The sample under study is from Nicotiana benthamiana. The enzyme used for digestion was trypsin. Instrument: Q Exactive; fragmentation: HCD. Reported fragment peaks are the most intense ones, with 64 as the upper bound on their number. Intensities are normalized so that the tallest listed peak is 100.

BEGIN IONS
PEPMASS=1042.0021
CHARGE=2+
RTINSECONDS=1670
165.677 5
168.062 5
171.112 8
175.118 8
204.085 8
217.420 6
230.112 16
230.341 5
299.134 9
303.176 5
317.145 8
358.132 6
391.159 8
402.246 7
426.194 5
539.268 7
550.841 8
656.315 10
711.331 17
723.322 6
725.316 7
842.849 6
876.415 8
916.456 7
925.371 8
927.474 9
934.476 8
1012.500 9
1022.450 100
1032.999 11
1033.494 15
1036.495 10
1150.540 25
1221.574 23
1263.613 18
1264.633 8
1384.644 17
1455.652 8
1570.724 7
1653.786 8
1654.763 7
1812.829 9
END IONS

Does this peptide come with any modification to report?
No modifications to list.

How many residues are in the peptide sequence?
Residue count: 18.

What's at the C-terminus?
Arginine, written R.

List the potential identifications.
1. TQSINEFLKPAEGENYSR, probability 90%

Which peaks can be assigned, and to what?
y1 175.12; y6 725.32; y9 1022.45; y10 1150.54; y11 1263.61; y14 1653.79; b2 230.11; b3 317.15; b3-18 299.13; b8-17 916.46; parent-18^2 1033.00; parent-17^2 1033.49; internal NEF 391.16

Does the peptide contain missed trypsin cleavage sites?
None.

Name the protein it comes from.
RGG repeats nuclear RNA binding protein A (RggA, Q9SQ56, Nicotiana tabacum), residues 240 to 257; number of other genes with the same peptide: 1.

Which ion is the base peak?
The annotation at m/z 1022.450 is y9, which stands for the last 9 residues (PAEGENYSR), charge 1+.